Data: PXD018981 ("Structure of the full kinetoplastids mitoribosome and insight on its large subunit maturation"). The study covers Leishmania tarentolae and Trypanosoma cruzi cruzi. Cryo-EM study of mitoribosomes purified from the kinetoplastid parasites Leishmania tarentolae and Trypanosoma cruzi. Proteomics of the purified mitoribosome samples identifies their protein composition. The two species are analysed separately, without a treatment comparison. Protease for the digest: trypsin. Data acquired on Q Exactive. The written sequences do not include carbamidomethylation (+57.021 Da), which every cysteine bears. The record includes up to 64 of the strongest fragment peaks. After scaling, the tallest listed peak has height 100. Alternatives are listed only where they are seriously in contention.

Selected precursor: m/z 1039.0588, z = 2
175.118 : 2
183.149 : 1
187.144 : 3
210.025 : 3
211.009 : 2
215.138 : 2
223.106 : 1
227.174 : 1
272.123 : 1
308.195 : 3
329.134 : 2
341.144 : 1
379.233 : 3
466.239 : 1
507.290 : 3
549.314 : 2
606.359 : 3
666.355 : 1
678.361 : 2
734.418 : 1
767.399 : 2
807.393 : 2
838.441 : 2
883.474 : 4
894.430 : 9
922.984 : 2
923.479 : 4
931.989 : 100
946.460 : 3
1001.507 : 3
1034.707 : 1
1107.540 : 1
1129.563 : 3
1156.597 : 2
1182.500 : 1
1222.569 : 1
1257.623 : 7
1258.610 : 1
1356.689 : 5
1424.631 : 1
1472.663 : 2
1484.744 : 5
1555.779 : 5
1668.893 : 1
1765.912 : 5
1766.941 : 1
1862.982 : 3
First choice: TIPPLAQVQQYATSLYQR
Match probability: 99%
PTMs: none
Theoretical neutral mass: 2076.1004 Da
Precursor error: +1.3 ppm
Matched intensity: 80%
Bonds covered: 13 of 17
Interpreted peaks: 175.118 y1, 466.239 y3, 666.355 y5, 767.399 y6, 838.441 y7, 1001.507 y8, 1129.563 y9, 1257.623 y10, 1356.689 y11, 1484.744 y12, 1555.779 y13, 1765.912 y15, 883.474 y15^2+, 1862.982 y16, 931.989 y16^2+, 215.138 b2, 922.984 y16-H2O^2+, 923.479 y16-NH3^2+, 187.144 a2, 308.195 internal IPP, 379.233 internal PPLA, 507.290 internal PPLAQ, 606.359 internal PPLAQV